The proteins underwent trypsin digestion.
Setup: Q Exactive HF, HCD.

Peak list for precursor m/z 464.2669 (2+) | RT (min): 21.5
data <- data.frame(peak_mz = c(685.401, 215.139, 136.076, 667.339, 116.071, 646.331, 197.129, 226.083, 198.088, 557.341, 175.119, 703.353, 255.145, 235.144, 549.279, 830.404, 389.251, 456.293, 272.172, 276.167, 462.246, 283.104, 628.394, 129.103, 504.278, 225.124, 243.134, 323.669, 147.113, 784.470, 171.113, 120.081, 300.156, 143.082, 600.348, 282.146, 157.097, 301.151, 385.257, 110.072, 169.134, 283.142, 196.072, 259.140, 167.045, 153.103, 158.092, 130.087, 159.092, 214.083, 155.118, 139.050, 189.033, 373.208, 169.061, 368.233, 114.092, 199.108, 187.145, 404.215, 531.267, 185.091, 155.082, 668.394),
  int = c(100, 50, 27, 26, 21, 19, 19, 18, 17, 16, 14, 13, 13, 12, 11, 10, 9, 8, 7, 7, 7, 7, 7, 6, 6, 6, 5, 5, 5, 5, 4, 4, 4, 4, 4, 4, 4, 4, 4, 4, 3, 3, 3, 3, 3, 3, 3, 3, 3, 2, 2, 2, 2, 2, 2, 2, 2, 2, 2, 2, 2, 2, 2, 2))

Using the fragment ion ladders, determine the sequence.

The precursor at m/z 464.2669 with charge 2+ has a neutral mass of 926.519 Da.

Reading from the C-terminal end, the y series starts at water plus a proton (19.018):
y1 175.119: +156.101 = R
y2 272.172: +97.053 = P
y3 385.257: +113.085 = L/I
y4 456.293: +71.036 = A
y5 557.341: +101.048 = T
y(n) 685.401: +128.060 = a gap, perhaps Q, or A + G
y(n) 784.470: +99.069 = V
What remains between the final y ion and the whole peptide (MH+)? 143.06 = T with the terminal +42.01

b series | from N-terminus | start H+ (1.007):
b2 243.134: +242.127 = a gap, perhaps E + L/I, or K + N
b3 300.156: +57.022 = G

Joining the ladders at b 300.156 and y 557.341: 71.04 = A

The matching peptide is (ac)-TVGATALPR; 926.519 Da is its calculated mass. The steps do not tell L from I, so the letters chosen there are not shown by the ladders.

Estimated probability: 85%
Peak labels:
y(1)	175.12
y(2)	272.17
y(3)	385.26
y(4)	456.29
y(5)	557.34
y(7)	685.40
y(8)	784.47
b(2)	243.13
b(3)	300.16
y(1)-NH3	158.09
y(2)-NH3	255.15
y(3)-NH3	368.23
b(2)-H2O	225.12
b(3)-H2O	282.15
a(1)	116.07
a(2)	215.14
internal VG-CO	129.10
internal VG	157.10
internal GATA	301.15